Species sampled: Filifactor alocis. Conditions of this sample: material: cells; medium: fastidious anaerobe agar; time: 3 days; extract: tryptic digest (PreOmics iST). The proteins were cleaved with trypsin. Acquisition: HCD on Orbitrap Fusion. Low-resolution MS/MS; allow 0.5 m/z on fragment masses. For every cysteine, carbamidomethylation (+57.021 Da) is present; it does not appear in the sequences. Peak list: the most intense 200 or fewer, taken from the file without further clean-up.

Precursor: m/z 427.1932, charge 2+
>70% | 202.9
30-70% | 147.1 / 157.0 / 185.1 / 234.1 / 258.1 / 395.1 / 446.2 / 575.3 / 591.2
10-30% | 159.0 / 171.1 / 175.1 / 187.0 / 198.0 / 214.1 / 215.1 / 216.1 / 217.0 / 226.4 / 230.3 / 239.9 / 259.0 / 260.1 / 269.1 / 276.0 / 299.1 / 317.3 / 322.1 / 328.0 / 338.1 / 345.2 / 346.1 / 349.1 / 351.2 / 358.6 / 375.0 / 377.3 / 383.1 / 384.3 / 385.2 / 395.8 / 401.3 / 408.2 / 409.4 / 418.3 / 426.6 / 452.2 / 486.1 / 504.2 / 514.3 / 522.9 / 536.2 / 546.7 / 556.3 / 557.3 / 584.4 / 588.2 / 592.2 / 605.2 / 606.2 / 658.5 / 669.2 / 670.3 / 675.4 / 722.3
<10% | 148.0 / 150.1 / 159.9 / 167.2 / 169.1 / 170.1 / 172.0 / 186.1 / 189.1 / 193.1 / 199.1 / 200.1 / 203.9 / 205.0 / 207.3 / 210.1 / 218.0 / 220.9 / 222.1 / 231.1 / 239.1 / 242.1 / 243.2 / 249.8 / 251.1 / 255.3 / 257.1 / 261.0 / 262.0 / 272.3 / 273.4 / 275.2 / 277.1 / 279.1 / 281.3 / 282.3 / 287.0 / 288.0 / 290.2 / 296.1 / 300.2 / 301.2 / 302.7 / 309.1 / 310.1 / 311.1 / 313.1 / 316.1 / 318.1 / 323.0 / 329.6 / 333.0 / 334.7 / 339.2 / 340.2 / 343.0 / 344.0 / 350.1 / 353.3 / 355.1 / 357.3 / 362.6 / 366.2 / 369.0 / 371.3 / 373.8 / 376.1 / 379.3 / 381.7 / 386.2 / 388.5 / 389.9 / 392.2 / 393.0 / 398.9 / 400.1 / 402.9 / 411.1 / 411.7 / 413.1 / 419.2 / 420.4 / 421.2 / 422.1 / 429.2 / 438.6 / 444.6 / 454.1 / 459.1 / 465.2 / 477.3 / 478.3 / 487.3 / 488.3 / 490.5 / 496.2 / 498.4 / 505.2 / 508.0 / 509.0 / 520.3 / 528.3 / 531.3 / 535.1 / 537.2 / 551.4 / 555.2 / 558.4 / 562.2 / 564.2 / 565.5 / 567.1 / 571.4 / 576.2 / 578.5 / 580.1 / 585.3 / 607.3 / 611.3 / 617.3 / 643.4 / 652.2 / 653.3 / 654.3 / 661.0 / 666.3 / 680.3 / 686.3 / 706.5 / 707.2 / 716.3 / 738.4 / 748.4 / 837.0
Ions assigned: 147.1 (y1); 251.1 (a2); 258.1 (y2-H2O); 276.0 (y2); 279.1 (b2); 418.3 (parent-H2O^2+); 446.2 (y4); 465.2 (b4); 575.3 (y5); 576.2 (y5 iso1); 722.3 (y6)
Sequences that fit:
1) MM(+15.99)EGIEK, probability 0.75
2) M(+15.99)MEGIEK, probability 0.20
The site of the modification is ambiguous.
Source protein: Arginine deiminase (arcA, D6GTZ4)
Precursor neutral mass: 852.372 Da